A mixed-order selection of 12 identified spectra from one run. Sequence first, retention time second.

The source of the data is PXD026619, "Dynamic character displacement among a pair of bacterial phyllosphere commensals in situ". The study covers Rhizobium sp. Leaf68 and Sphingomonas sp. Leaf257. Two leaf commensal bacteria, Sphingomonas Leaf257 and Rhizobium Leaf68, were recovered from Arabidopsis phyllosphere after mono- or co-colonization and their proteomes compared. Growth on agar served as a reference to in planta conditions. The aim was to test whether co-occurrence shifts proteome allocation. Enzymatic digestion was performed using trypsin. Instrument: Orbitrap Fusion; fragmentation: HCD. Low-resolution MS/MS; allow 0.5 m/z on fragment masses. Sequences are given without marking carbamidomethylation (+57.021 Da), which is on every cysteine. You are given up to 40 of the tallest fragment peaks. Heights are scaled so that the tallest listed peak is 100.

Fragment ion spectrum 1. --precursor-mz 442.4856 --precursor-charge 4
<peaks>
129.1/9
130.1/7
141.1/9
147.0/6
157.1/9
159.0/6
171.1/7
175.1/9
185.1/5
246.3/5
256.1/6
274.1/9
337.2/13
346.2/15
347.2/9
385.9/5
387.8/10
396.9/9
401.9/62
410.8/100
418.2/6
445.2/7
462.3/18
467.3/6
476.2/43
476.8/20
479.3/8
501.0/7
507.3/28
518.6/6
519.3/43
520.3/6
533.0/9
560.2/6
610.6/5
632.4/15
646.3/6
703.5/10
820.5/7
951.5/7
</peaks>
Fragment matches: {"147.0": "y1", "246.3": "y2", "347.2": "y3", "462.3": "y4", "519.3": "y5", "632.4": "y6", "703.5": "y7", "256.1": "b2", "507.3": "b4", "346.2": "b6++", "820.5": "b7", "410.8": "b7++", "951.5": "b8", "476.2": "b8++", "533.0": "b9++", "445.2": "y4-NH3", "337.2": "b6-H2O++", "401.9": "b7-H2O++", "467.3": "b8-H2O++", "479.3": "a4", "129.1": "a1 or y1-H2O", "520.3": "y5 13C"}
Leading candidate: RVNHPSEMIAIGDTVK
Match confidence: confident, 99%
Other candidates: none found
RT (min): 44.3

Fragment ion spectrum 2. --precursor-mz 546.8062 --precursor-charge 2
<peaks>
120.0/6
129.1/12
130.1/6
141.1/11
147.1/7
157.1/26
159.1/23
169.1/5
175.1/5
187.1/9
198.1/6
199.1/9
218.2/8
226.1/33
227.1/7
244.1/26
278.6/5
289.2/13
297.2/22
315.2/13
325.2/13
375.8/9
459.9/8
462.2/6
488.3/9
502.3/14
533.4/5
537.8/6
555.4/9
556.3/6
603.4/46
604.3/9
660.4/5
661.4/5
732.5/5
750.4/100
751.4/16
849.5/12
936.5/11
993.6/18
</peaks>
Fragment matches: {"147.1": "y1", "218.2": "y2", "289.2": "y3", "502.3": "y5", "603.4": "y6", "750.4": "y7", "375.8": "y7++", "849.5": "y8", "936.5": "y9", "993.6": "y10", "157.1": "b2", "244.1": "b3", "732.5": "y7-H2O", "459.9": "y9-H2O++", "488.3": "y10-H2O++", "226.1": "b3-H2O", "325.2": "b4-H2O", "315.2": "a4", "462.2": "a5", "129.1": "a2 or y1-H2O", "537.8": "precursor-H2O++", "120.0": "imm F", "604.3": "y6 13C", "751.4": "y7 13C"}
Leading candidate: VGSVFTNVAAK
Match confidence: confident, 99%
Other candidates: none found
RT (min): 44.5

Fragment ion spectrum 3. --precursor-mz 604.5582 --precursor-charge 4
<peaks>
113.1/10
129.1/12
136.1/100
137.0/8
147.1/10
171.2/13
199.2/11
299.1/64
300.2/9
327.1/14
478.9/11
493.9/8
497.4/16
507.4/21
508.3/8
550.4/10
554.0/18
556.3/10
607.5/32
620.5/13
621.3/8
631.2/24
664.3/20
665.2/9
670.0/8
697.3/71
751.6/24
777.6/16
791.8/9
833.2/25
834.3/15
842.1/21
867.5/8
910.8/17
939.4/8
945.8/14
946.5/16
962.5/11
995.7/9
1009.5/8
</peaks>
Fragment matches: {"147.1": "y1", "507.4": "y5", "620.5": "y6", "962.5": "y9", "777.6": "y14++", "910.8": "y16++", "995.7": "y18++", "664.3": "y18+++", "697.3": "y19+++", "327.1": "b2", "1009.5": "b8", "791.8": "b13++", "129.1": "y1-H2O", "299.1": "a2", "631.2": "y17+++ or b16-H2O+++", "833.2": "b14-H2O++ or y15-H2O++", "842.1": "y15++ or b14++", "136.1": "imm Y", "508.3": "y5 13C"}
Leading candidate: YYVVAHEFGHHIQTLLGTSDK
Match confidence: confident, 99%
Other candidates: none found
RT (min): 68.0

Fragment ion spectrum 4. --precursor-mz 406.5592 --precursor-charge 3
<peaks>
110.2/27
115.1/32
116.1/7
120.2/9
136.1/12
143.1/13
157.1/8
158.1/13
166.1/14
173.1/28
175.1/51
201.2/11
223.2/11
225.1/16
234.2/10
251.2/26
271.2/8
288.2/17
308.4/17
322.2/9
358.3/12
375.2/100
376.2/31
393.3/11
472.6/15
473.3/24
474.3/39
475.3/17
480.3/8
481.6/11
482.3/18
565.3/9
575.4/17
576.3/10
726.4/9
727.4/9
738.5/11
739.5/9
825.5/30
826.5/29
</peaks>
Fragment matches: {"175.1": "y1", "288.2": "y2", "375.2": "y3", "474.3": "y4", "575.4": "y5", "738.5": "y6", "825.5": "y7", "143.1": "b2", "393.3": "b4", "480.3": "b5", "322.2": "b6++", "157.1": "y1-H2O", "158.1": "y1-NH3", "271.2": "y2-NH3", "358.3": "y3-NH3", "726.4": "b7-H2O", "115.1": "a2", "110.2": "imm H", "136.1": "imm Y", "376.2": "y3 13C", "475.3": "y4 13C"}
Leading candidate: AAIHSYTVSLR
Match confidence: confident, 99%
Other candidates: none found
RT (min): 40.9

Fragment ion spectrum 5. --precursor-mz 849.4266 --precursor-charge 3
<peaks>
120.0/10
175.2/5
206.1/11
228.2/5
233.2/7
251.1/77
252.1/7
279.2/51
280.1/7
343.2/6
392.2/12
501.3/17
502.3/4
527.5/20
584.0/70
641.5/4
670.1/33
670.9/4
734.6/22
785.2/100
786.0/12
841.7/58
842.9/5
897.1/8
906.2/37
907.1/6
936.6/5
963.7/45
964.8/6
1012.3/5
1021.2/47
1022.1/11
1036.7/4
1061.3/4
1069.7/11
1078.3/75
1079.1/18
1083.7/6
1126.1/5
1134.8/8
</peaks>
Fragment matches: {"175.2": "y1", "501.3": "y5", "527.5": "y10++", "584.0": "y11++", "641.5": "y12++", "670.1": "y13++", "734.6": "y14++", "785.2": "y15++", "841.7": "y16++", "906.2": "y17++", "963.7": "y18++", "1021.2": "y19++", "1078.3": "y20++", "1134.8": "y21++", "279.2": "b2", "392.2": "b3", "228.2": "y2-H2O", "1036.7": "y10-NH3", "897.1": "y17-H2O++", "1061.3": "b9-H2O", "251.1": "a2", "120.0": "imm F", "502.3": "y5 13C"}
Leading candidate: MFLNDDEITEGDLPARLDAIAAR
Match confidence: confident, 99%
Other candidates: none found
RT (min): 96.6

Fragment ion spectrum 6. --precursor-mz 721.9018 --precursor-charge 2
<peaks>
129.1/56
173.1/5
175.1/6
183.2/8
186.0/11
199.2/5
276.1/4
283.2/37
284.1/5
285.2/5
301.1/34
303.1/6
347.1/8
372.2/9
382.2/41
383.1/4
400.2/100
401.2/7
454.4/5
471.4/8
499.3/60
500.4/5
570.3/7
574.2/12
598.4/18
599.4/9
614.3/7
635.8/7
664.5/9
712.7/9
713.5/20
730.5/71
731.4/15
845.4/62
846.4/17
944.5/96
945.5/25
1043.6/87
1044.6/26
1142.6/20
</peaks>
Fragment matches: {"175.1": "y1", "276.1": "y2", "347.1": "y3", "574.2": "y5", "730.5": "y7", "845.4": "y8", "944.5": "y9", "1043.6": "y10", "1142.6": "y11", "635.8": "y12++", "664.5": "y13++", "173.1": "b2", "301.1": "b3", "400.2": "b4", "499.3": "b5", "598.4": "b6", "283.2": "b3-H2O", "382.2": "b4-H2O", "372.2": "a4", "471.4": "a5", "570.3": "a6", "712.7": "precursor-H2O++", "401.2": "b4 13C", "500.4": "b5 13C", "599.4": "b6 13C", "731.4": "y7 13C", "846.4": "y8 13C", "945.5": "y9 13C", "1044.6": "y10 13C"}
Leading candidate: DGKVVVDGVNIATR
Match confidence: confident, 99%
Other candidates: none found
RT (min): 48.4

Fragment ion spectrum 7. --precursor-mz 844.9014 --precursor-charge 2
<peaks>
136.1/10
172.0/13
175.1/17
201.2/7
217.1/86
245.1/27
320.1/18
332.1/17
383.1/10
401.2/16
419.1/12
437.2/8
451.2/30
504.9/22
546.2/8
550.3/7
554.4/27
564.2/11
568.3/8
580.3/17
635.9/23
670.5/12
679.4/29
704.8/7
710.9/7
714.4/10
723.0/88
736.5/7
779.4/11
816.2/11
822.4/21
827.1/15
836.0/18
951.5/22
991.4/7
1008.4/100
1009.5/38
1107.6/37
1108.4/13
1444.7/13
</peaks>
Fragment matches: {"175.1": "y1", "451.2": "y3", "580.3": "y4", "822.4": "y6", "951.5": "y7", "1008.4": "y8", "504.9": "y8++", "1107.6": "y9", "635.9": "y10++", "679.4": "y11++", "1444.7": "y12", "723.0": "y12++", "779.4": "y13++", "245.1": "b2", "332.1": "b3", "419.1": "b4", "991.4": "y8-NH3", "670.5": "y11-H2O++", "401.2": "b4-H2O", "564.2": "b5-H2O", "217.1": "a2", "554.4": "y9++ or a5", "836.0": "precursor-H2O++", "136.1": "imm Y", "1009.5": "y8 13C", "1108.4": "y9 13C"}
Leading candidate: MISSYVGENKEFER
Match confidence: confident, 99%
Other candidates: none found
RT (min): 44.0

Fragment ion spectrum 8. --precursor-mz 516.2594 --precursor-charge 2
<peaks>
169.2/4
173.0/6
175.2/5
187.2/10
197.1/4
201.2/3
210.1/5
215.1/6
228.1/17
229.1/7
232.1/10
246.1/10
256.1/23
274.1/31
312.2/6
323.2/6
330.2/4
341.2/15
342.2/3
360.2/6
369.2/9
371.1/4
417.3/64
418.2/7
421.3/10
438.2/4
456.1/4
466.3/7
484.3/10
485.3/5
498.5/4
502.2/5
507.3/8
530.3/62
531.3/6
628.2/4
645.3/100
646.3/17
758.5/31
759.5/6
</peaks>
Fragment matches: {"175.2": "y1", "232.1": "y2", "360.2": "y3", "417.3": "y4", "530.3": "y5", "645.3": "y6", "323.2": "y6++", "758.5": "y7", "173.0": "b2", "274.1": "b3", "502.2": "b5", "215.1": "y2-NH3", "628.2": "y6-NH3", "421.3": "y8-H2O++", "256.1": "b3-H2O", "369.2": "b4-H2O", "484.3": "b5-H2O", "246.1": "a3", "507.3": "precursor-H2O++", "418.2": "y4 13C", "531.3": "y5 13C", "646.3": "y6 13C", "759.5": "y7 13C"}
Leading candidate: DGTLDLGQGR
Match confidence: confident, 99%
Other candidates: none found
RT (min): 34.0

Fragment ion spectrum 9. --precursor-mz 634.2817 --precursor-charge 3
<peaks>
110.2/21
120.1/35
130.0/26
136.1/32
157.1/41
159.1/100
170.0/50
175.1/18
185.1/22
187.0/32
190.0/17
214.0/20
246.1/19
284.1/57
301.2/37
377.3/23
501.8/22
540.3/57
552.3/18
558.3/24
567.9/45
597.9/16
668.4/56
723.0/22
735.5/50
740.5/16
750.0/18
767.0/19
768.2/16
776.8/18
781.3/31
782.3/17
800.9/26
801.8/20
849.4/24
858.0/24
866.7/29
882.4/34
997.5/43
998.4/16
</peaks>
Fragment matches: {"175.1": "y1", "246.1": "y2", "377.3": "y3", "540.3": "y4", "668.4": "y5", "781.3": "y6", "882.4": "y7", "997.5": "y8", "567.9": "y9++", "735.5": "y12++", "800.9": "y13++", "858.0": "y14++", "301.2": "b2", "157.1": "y1-H2O", "284.1": "b2-NH3", "110.2": "imm H", "120.1": "imm F", "136.1": "imm Y", "159.1": "imm W", "782.3": "y6 13C", "998.4": "y8 13C"}
Leading candidate: WNMGFMHDTLQYMAR
Match confidence: confident, 99%
Other candidates: none found
RT (min): 91.7

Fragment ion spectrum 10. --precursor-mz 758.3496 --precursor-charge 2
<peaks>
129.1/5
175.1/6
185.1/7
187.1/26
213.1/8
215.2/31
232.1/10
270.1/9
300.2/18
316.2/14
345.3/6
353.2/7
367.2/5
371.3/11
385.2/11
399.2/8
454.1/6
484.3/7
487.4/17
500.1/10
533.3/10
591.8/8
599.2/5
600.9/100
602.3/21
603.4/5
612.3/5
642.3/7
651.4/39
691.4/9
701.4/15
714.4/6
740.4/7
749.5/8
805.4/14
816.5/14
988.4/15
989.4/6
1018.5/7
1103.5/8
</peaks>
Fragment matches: {"175.1": "y1", "232.1": "y2", "345.3": "y3", "487.4": "y5", "602.3": "y6", "701.4": "y7", "816.5": "y8", "988.4": "y10", "1103.5": "y11", "600.9": "y12++", "651.4": "y13++", "215.2": "b2", "316.2": "b3", "399.2": "y4-NH3", "591.8": "y12-H2O++", "642.3": "y13-H2O++", "187.1": "a2", "385.2": "a4", "749.5": "precursor-H2O++", "603.4": "y6 13C", "989.4": "y10 13C"}
Leading candidate: DVTPDGDDVDAAIGR
Match confidence: confident, 99%
Other candidates: none found
RT (min): 47.5

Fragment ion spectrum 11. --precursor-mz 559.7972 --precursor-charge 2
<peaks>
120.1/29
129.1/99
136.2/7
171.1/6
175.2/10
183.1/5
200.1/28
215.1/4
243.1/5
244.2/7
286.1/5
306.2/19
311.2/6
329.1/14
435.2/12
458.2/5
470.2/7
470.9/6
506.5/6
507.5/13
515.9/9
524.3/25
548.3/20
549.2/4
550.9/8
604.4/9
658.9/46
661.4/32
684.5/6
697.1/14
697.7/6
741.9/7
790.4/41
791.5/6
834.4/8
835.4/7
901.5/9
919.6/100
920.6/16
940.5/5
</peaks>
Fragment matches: {"175.2": "y1", "306.2": "y2", "435.2": "y3", "548.3": "y4", "661.4": "y5", "790.4": "y6", "919.6": "y7", "524.3": "y8++", "200.1": "b2", "329.1": "b3", "458.2": "b4", "286.1": "b5++", "684.5": "b6", "901.5": "y7-H2O", "183.1": "b2-NH3", "311.2": "b3-H2O", "550.9": "precursor-H2O++", "549.2": "y4 13C", "791.5": "y6 13C", "920.6": "y7 13C"}
Leading candidate: AKEELLEMR
Match confidence: confident, 99%
Other candidates: none found
RT (min): 38.4

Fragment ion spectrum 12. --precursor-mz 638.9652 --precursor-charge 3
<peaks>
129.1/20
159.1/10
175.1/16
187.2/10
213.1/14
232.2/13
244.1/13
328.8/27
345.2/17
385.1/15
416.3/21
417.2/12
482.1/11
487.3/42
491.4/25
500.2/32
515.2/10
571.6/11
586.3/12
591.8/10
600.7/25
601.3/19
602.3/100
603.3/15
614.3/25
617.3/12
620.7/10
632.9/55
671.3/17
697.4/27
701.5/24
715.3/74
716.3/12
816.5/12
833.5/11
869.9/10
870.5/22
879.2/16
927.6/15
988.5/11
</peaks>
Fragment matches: {"175.1": "y1", "232.2": "y2", "345.2": "y3", "416.3": "y4", "487.3": "y5", "602.3": "y6", "816.5": "y8", "988.5": "y10", "187.2": "b2", "244.1": "b3", "515.2": "b5", "614.3": "b6", "715.3": "b7", "591.8": "y12-H2O++", "697.4": "b7-H2O", "833.5": "b17-H2O++", "159.1": "a2", "600.7": "y12++ or y18+++", "632.9": "precursor-H2O+++", "603.3": "y6 13C", "716.3": "b7 13C"}
Leading candidate: DAGRDVTPDGDDVDAAIGR
Match confidence: confident, 99%
Other candidates: none found
RT (min): 42.8